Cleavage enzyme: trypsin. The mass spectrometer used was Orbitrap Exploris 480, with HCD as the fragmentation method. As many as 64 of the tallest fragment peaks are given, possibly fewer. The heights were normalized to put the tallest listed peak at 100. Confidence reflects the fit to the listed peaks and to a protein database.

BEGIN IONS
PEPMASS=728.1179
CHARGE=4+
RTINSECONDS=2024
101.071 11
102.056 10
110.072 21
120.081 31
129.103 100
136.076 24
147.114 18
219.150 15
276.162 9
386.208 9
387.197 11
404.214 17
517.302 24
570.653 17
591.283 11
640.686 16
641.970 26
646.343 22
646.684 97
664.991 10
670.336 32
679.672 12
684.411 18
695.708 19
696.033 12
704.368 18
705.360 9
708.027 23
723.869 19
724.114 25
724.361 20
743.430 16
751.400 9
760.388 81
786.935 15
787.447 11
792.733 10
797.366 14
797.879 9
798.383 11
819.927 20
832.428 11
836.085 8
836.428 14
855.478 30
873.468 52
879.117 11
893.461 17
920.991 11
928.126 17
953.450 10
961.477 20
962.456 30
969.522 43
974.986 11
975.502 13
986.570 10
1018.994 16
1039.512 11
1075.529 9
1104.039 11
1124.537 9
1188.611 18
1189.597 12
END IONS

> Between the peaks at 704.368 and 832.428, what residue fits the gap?
The distance between the peaks is 128.060, which fits the residue mass of glutamine (Q), 128.059.

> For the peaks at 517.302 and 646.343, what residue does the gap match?
With a residue mass of 129.043, glutamate (E) matches the gap of 129.041.

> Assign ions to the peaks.
y_1 +K = 147.114 | y_3 +QE = 404.214 | y_4 +I = 517.302 | y_5 +E = 646.343 | y_6 +N = 760.388 | y_7 +L = 873.468 | y_8 +I = 986.570 | y_10 +SD = 1188.611 | y_13++ +NAK = 751.400 | y_14++ +H = 819.927 | y_15++ +F = 893.461 | y_16++ +Y = 974.986 | y_17++ +E = 1039.512 | y_20+++ +GLQ = 792.733 | b_5 = 591.283 | b_6 +L = 704.368 | b_7 +Q = 832.428 | b_8 +E = 961.477 | b_9 +Y = 1124.537 | b_13++ = 797.366 | b_16++ +KSD = 962.456 | b_16+++ = 641.970 | b_17++ +I = 1018.994 | b_17+++ = 679.672 | b_18++ +L = 1075.529 | b_20+++ +NE = 798.383 | b_21+++ +I = 836.085 | y_1-H2O = 129.103 | y_3-H2O = 386.208 | y_8-NH3 = 969.522 | b_3-H2O = 387.197 | b_16-H2O++ = 953.450 | p-NH3++++ = 723.869 | imm Q = 101.071 | imm E = 102.056 | imm H = 110.072 | imm F = 120.081 | imm Y = 136.076 | p-NH3++++ M+1 = 724.114 | p-NH3++++ M+2 = 724.361

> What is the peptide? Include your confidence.
KFEEGLQEYFHNAKSDILNEIQEK (0.99)

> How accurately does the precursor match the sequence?
The calculated m/z is 728.1134, so the error is +6.2 ppm.

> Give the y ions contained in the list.
y1, y3, y4, y5, y6, y7, y8, y10, y13, y14, y15, y16, y17 and y20.